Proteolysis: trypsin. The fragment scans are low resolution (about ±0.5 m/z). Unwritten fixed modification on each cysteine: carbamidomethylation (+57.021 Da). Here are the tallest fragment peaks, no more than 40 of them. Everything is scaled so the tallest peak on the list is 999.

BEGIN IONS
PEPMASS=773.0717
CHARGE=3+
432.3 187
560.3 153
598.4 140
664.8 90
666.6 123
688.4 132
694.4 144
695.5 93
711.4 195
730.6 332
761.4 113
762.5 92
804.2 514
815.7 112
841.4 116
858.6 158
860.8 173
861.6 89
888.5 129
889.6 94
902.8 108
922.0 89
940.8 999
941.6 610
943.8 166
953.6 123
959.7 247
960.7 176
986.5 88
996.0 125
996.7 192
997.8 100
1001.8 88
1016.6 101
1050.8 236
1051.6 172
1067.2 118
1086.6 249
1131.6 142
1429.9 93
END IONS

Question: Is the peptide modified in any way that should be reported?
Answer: None.

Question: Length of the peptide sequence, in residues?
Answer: Residue count: 21.

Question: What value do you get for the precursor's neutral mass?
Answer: Neutral mass: 2316.193 Da; formula: (m/z − 1.00728) × 3.

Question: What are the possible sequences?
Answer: ALDLNALFQSIDQISQQDVAK (99%)

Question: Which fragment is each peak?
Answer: 432.3 y4; 560.3 y5; 598.4 b6; 666.6 y12^2+; 688.4 y6; 694.4 b7-17; 711.4 b7; 730.6 y13^2+; 804.2 y14^2+; 815.7 b15^2+; 841.4 b8-17; 858.6 b8; 860.8 y15^2+; 888.5 y8; 889.6 y8 M+1; 943.8 b17^2+; 986.5 b9; 1016.6 y9; 1050.8 b19^2+; 1067.2 y19^2+; 1131.6 y10; 1429.9 b13

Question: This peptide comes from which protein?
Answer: Cytochrome b-c1 complex subunit 2, mitochondrial (A0A8W8MH45), residues 440 to 460 (not unique: other genes encoding it, 4).

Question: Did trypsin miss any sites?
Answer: The peptide contains none.

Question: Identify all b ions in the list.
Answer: b6, b7, b8, b9, b13, b15, b17 and b19.